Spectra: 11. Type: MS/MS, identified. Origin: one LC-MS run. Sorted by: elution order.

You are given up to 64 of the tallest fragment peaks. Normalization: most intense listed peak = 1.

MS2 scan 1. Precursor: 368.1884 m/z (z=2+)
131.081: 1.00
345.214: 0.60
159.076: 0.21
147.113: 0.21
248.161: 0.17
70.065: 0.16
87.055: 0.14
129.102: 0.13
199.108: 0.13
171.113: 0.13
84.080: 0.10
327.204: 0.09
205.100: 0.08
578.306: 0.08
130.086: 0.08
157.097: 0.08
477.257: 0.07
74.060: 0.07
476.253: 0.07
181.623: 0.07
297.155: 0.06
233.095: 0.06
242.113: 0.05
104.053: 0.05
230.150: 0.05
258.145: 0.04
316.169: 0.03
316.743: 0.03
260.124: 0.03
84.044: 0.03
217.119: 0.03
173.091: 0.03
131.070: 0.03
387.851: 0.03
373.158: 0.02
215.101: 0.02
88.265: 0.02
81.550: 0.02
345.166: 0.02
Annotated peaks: 131.081 a2, 345.214 y3, 159.076 b2, 147.113 y1, 248.161 y2, 70.065 imm P, 129.102 y1-H2O, 199.108 PT internal, 171.113 PT-CO internal, 84.080 imm K-NH3, 327.204 y3-H2O, 205.100 TM-CO internal, 130.086 y1-NH3, 74.060 imm T, 476.253 y4, 233.095 TM internal, 242.113 b3-H2O, 104.053 imm M, 230.150 y2-H2O, 260.124 b3, 173.091 AT internal, 373.158 b4-H2O
Sequence: SATMPTK
Confidence: firm
Elemental formula: C30H54N8O11S
Calculated monoisotopic mass: 734.3633 Da
Intensity explained: 81%
Cleavages seen: 5 of 6
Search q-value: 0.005
Peptide ends: one end was not made by the enzyme

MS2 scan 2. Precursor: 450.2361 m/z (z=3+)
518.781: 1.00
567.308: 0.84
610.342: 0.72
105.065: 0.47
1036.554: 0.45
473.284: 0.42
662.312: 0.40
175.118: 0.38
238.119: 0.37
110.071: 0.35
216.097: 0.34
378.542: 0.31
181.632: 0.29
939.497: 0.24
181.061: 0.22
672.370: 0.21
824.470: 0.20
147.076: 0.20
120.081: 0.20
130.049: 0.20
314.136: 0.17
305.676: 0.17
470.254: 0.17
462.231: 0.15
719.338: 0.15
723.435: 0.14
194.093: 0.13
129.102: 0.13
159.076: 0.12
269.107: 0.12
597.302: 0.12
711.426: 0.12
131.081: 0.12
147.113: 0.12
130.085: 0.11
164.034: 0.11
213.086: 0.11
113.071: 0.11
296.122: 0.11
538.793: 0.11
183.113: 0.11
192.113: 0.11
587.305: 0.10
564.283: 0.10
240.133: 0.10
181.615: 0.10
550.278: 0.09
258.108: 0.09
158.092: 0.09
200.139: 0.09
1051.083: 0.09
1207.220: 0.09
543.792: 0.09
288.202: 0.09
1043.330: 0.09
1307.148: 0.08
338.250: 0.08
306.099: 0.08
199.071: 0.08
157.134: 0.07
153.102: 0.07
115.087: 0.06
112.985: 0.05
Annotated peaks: 518.781 y9++, 567.308 y10++, 610.342 y5, 1036.554 y9, 473.284 y4, 175.118 y1, 110.071 imm H, 216.097 b2, 378.542 y10+++, 939.497 y8, 824.470 y7, 314.136 PDT internal, 305.676 y5++, 470.254 y8++, 723.435 y6, 213.086 PD internal, 296.122 b3-NH3, 158.092 y1-NH3, 288.202 y2, 199.071 b2-NH3
Sequence: SQPPDTIHGQLR
Confidence: firm
Elemental formula: C57H93N19O19
Calculated monoisotopic mass: 1347.6895 Da
Intensity explained: 51%
Cleavages seen: 9 of 11
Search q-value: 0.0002
Peptide ends: one end was not made by the enzyme

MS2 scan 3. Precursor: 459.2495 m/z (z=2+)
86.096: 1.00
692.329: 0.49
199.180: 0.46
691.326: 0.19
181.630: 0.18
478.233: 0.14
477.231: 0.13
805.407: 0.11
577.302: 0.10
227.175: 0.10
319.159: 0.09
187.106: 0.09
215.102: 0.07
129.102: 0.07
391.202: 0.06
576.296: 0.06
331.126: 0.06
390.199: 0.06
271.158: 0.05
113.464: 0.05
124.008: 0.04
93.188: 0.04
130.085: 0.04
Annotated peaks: 86.096 imm L/I, 199.180 a2, 691.326 y7, 477.231 y5, 227.175 b2, 319.159 y3, 187.106 VS internal, 215.102 DV internal, 129.102 y1-H2O, 576.296 y6, 331.126 SAGD internal, 390.199 y4, 130.085 y1-NH3
Sequence: IIDVSAGDK
Confidence: firm
Elemental formula: C39H68N10O15
Calculated monoisotopic mass: 916.4866 Da
Intensity explained: 66%
Cleavages seen: 5 of 8
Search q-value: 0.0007
Peptide ends: one end was not made by the enzyme

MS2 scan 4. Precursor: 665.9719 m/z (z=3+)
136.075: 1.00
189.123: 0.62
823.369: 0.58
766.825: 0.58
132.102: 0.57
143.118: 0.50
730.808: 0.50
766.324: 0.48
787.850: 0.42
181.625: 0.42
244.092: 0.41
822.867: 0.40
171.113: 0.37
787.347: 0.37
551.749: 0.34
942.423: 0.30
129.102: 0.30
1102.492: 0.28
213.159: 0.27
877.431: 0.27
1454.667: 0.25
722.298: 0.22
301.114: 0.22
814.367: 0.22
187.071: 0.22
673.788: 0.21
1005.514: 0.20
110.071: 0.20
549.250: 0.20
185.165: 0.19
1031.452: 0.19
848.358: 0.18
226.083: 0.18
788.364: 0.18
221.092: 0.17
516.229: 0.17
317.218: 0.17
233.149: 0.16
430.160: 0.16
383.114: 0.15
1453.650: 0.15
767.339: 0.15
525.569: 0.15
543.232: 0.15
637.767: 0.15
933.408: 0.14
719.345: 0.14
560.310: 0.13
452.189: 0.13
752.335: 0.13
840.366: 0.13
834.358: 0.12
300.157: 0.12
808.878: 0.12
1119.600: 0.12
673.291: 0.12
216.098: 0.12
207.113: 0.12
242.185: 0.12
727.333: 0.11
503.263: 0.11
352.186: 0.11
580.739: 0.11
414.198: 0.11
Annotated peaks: 136.075 imm Y, 189.123 y2, 823.369 b15++ iso1, 132.102 y1, 143.118 a2, 787.850 b14++ iso1, 822.867 b15++, 171.113 b2, 787.347 b14++, 301.114 GEN internal, 110.071 imm H, 430.160 GENE internal, 452.189 HENA internal, 840.366 y15-NH3++, 300.157 b3, 352.186 y3, 414.198 b4
Sequence: IGENEPSEHSIHENAYGL
Confidence: firm
Elemental formula: C85H126N24O32
Calculated monoisotopic mass: 1994.8970 Da
Intensity explained: 38%
Cleavages seen: 7 of 17
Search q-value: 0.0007
Peptide ends: one end was not made by the enzyme

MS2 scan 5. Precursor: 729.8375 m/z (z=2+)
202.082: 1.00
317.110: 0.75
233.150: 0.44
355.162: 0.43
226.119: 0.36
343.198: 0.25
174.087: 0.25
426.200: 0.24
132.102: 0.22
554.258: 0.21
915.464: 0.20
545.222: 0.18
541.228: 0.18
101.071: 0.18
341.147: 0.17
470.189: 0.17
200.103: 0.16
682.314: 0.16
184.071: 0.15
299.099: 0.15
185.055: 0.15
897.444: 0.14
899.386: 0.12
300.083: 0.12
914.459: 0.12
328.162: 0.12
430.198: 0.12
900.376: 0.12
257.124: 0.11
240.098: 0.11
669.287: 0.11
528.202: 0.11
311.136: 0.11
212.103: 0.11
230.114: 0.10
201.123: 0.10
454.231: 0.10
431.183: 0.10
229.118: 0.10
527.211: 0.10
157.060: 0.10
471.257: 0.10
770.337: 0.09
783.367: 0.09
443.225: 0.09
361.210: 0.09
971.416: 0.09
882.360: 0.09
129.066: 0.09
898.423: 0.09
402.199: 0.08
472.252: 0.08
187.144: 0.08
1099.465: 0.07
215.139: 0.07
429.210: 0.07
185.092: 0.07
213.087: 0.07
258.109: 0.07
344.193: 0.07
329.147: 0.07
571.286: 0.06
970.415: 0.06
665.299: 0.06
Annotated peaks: 202.082 b2, 317.110 b3, 233.150 y2, 355.162 PQE internal, 226.119 PQ internal, 343.198 y3-H2O, 174.087 a2, 426.200 PQEA internal, 132.102 y1, 554.258 PQEAQ internal, 545.222 b5, 101.071 imm Q, 341.147 DPQ internal, 470.189 DPQE internal, 200.103 AQ internal, 682.314 PQEAQQ internal, 184.071 b2-H2O, 299.099 b3-H2O, 185.055 b2-NH3, 897.444 y8-NH3, 899.386 b8, 300.083 b3-NH3, 914.459 y8, 328.162 AQQ internal, 430.198 b4, 257.124 QQ internal, 240.098 QE-H2O internal, 528.202 b5-NH3, 311.136 QEA-H2O internal, 212.103 QT-H2O internal, 230.114 QT internal, 201.123 DI-CO internal, 454.231 IDPQ internal, 229.118 DI internal, 527.211 b5-H2O, 471.257 y4-H2O, 770.337 b7, 361.210 y3, 882.360 b8-NH3, 402.199 a4, 215.139 y2-H2O, 429.210 AQQT internal, 185.092 DP-CO internal, 213.087 DP internal, 258.109 QE internal, 329.147 QEA internal, 970.415 b9
Sequence: NSDIDPQEAQQTL
Confidence: firm
Elemental formula: C59H95N17O26
Calculated monoisotopic mass: 1457.6634 Da
Intensity explained: 83%
Cleavages seen: 10 of 12
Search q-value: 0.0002
Peptide ends: one end was not made by the enzyme

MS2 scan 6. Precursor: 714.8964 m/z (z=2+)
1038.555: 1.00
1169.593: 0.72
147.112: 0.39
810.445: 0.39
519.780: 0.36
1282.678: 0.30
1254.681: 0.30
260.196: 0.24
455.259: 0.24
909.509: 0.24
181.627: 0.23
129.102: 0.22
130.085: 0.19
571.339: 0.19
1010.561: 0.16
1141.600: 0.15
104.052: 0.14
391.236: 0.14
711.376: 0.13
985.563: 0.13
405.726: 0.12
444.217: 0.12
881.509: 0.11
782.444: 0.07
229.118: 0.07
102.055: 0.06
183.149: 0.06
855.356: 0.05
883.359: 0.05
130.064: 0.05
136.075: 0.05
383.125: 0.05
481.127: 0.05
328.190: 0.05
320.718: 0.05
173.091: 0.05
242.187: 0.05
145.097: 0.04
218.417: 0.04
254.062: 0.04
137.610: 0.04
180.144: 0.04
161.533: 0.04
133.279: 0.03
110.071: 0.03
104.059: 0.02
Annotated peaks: 1038.555 b10, 1169.593 b11, 147.112 y1, 810.445 b8, 519.780 b10++, 1282.678 b12, 1254.681 a12, 260.196 y2, 455.259 b9++, 909.509 b9, 129.102 y1-H2O, 130.085 y1-NH3, 571.339 y10++, 1010.561 a10, 1141.600 a11, 104.052 imm M, 391.236 y3, 711.376 b7, 985.563 y9, 405.726 b8++, 444.217 b4, 782.444 a8, 229.118 VE internal, 102.055 imm E, 173.091 b2, 242.187 y2-H2O, 145.097 a2
Sequence: TADRPGLVVEMIK
Confidence: firm
Elemental formula: C62H109N17O19S
Calculated monoisotopic mass: 1427.7806 Da
Intensity explained: 86%
Cleavages seen: 9 of 12
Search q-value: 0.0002
Peptide ends: one end was not made by the enzyme

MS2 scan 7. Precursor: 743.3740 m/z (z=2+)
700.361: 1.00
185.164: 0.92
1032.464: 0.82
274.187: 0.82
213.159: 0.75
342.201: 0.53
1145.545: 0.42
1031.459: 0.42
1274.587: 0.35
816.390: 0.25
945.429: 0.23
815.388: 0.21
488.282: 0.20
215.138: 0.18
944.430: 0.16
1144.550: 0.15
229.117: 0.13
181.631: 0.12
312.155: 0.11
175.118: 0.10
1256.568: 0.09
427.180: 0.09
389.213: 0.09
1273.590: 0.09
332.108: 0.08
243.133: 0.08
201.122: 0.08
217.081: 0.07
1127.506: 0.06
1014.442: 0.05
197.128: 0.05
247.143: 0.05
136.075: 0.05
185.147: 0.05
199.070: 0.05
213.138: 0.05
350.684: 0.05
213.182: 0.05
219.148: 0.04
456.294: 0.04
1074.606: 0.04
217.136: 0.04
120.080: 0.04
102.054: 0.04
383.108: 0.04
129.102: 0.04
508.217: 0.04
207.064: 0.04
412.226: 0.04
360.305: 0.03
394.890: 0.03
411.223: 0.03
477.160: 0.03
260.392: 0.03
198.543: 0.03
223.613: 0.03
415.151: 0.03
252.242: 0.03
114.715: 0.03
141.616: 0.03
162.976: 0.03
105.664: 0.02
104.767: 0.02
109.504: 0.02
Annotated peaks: 700.361 y6, 185.164 a2, 274.187 y2, 213.159 b2, 342.201 b3, 1031.459 y9, 815.388 y7, 488.282 y4, 215.138 EL-CO internal, 944.430 y8, 1144.550 y10, 229.117 VE internal, 312.155 PDV internal, 175.118 y1, 1256.568 y11-NH3, 427.180 DPDV internal, 389.213 y3, 1273.590 y11, 332.108 SED internal, 243.133 EL internal, 201.122 LS internal, 217.081 SE internal, 1014.442 y9-NH3, 199.070 SE-H2O internal, 350.684 y6++, 102.054 imm E
Sequence: LVELSEDPDVDVR
Confidence: firm
Elemental formula: C63H104N16O25
Calculated monoisotopic mass: 1484.7359 Da
Intensity explained: 66%
Cleavages seen: 10 of 12
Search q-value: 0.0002
Peptide ends: one end was not made by the enzyme

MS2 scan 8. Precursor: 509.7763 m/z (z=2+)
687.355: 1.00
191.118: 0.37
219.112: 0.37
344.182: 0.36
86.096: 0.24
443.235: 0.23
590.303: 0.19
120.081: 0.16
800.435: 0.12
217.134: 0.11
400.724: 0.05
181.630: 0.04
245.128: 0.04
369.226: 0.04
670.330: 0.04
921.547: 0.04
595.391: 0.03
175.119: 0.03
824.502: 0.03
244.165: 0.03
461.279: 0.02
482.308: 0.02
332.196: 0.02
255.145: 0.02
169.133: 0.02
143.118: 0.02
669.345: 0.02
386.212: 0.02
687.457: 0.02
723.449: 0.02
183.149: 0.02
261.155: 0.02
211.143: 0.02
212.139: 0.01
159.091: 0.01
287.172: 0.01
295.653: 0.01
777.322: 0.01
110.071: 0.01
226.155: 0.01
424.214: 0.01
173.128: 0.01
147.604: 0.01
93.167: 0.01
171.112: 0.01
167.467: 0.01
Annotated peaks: 687.355 y7, 191.118 a2, 219.112 b2, 344.182 y7++, 86.096 imm L/I, 443.235 y5, 590.303 y6, 120.081 imm F, 800.435 y8, 217.134 PF-CO internal, 400.724 y8++, 245.128 PF internal, 670.330 y7-NH3, 175.119 y1, 332.196 b3, 255.145 y2-NH3, 386.212 y4, 183.149 LP-CO internal, 211.143 LP internal, 295.653 y6++
Sequence: AFLPFGGGPR
Confidence: firm
Elemental formula: C49H71N13O11
Calculated monoisotopic mass: 1017.5396 Da
Intensity explained: 87%
Cleavages seen: 6 of 9
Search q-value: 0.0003
Peptide ends: one end was not made by the enzyme

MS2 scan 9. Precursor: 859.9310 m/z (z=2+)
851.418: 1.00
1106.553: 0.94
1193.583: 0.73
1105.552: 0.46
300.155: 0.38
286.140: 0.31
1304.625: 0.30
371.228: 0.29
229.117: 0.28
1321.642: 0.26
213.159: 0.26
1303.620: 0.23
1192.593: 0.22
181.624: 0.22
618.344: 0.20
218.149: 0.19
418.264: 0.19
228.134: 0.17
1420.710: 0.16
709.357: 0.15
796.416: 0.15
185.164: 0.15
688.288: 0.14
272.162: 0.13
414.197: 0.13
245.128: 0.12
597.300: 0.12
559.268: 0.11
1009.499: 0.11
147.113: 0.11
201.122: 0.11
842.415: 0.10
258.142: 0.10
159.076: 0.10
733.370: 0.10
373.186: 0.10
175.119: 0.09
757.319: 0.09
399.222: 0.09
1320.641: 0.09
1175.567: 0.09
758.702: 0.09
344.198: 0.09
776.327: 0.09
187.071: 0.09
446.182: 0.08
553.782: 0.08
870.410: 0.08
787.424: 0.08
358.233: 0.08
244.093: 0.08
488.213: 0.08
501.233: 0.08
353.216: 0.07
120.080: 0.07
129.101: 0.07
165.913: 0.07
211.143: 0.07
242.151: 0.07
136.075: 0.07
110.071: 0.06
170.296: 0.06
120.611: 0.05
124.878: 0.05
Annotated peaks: 851.418 parent-NH3++, 1105.552 y10, 300.155 b3, 286.140 N(deam)AV internal, 1304.625 y12-NH3 iso1, 371.228 a4, 229.117 b2, 1303.620 y12-NH3, 618.344 y6, 218.149 y2, 418.264 y4, 688.288 PFQDAE internal, 272.162 a3, 414.197 N(deam)AVQ internal, 147.113 y1, 201.122 a2, 733.370 y7, 373.186 PFQ internal, 399.222 b4, 1320.641 y12, 488.213 PFQD internal, 120.080 imm F, 129.101 y1-H2O
Sequence: LN(deam)AVQSPFQDAESIAK
Confidence: good
Elemental formula: C75H119N19O27
Calculated monoisotopic mass: 1717.8523 Da
Intensity explained: 46%
Cleavages seen: 9 of 15

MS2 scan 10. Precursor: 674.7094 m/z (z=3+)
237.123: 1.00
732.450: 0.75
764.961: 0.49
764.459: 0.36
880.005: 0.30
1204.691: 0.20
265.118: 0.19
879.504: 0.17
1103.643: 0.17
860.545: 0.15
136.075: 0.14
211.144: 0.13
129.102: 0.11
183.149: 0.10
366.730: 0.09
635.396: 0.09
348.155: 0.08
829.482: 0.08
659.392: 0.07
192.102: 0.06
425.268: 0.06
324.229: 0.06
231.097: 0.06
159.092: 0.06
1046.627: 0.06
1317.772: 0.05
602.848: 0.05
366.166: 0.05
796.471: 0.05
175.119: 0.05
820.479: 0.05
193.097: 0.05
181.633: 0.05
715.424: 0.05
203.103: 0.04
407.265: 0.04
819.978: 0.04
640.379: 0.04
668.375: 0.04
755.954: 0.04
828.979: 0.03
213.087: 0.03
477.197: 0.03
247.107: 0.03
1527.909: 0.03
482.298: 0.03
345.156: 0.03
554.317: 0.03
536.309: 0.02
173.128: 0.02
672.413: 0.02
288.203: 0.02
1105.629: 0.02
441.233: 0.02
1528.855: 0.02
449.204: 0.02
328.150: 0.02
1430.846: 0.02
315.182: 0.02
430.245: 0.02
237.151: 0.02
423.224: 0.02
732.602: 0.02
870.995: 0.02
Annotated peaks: 237.123 a2, 732.450 y6, 764.961 y13++ iso1, 764.459 y13++, 880.005 y15++ iso1, 1204.691 y10, 265.118 b2, 879.504 y15++, 1103.643 y9, 860.545 y7, 136.075 imm Y, 211.144 PL internal, 183.149 PL-CO internal, 366.730 y6++, 635.396 y5, 348.155 b3-H2O, 659.392 y11++, 324.229 PLL internal, 231.097 TE internal, 159.092 imm W, 1046.627 y8, 1317.772 y11, 602.848 y10++, 366.166 b3, 175.119 y1, 820.479 y14-H2O++ iso1, 715.424 y6-NH3, 203.103 TE-CO internal, 819.978 y14-H2O++, 668.375 PLLTGW internal, 755.954 y13-NH3++, 828.979 y14++, 213.087 TE-H2O internal, 477.197 b4-H2O, 247.107 b2-H2O, 1527.909 y13, 482.298 PLLTG internal, 345.156 TGW internal, 288.203 y2, 441.233 TEPL internal, 328.150 TEP internal, 1430.846 y12, 315.182 WK internal, 870.995 y15-NH3++
Sequence: TYTEPLLTGWKPPLHIR
Confidence: firm
Elemental formula: C96H148N24O24
Calculated monoisotopic mass: 2021.1098 Da
Intensity explained: 88%
Cleavages seen: 13 of 16
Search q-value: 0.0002
Peptide ends: one end was not made by the enzyme

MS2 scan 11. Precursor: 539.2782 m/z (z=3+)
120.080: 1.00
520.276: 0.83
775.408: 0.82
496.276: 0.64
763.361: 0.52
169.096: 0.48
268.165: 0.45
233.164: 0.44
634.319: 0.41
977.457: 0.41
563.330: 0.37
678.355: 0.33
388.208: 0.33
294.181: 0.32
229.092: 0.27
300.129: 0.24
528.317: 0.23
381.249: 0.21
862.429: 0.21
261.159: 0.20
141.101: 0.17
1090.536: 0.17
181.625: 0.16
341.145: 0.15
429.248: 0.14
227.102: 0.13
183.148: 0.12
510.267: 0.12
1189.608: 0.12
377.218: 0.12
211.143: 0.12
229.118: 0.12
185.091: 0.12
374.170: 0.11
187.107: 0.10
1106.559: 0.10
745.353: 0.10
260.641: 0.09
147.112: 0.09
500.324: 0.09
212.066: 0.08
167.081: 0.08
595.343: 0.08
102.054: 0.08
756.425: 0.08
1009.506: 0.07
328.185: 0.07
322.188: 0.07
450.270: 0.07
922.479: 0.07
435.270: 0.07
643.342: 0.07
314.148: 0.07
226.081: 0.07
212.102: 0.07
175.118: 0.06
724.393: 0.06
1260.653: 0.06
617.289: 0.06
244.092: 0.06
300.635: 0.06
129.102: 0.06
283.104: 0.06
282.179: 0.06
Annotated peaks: 120.080 imm F, 775.408 y6, 563.330 y4, 678.355 y5, 388.208 y6++, 229.092 b2, 300.129 b3, 341.145 PDQ internal, 510.267 b5, 1106.559 y9, 212.066 b2-NH3, 1009.506 y8, 322.188 y2, 922.479 y7, 435.270 y3, 175.118 y1, 283.104 b3-NH3, 282.179 API internal
Sequence: NNAPIPSFPDQLFR
Confidence: firm
Elemental formula: C74H110N20O21
Calculated monoisotopic mass: 1614.8154 Da
Intensity explained: 33%
Cleavages seen: 11 of 13
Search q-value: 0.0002
Peptide ends: one end was not made by the enzyme

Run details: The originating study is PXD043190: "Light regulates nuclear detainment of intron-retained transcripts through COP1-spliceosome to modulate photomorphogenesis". The origin of the sample is Arabidopsis thaliana. Sample conditions: genotype: DCS2 overexpression (YFP tag); treatment: immunoprecipitation bait DCS2 (YFP tag). Protease used: trypsin. Which instrument and fragmentation? Orbitrap Fusion and HCD.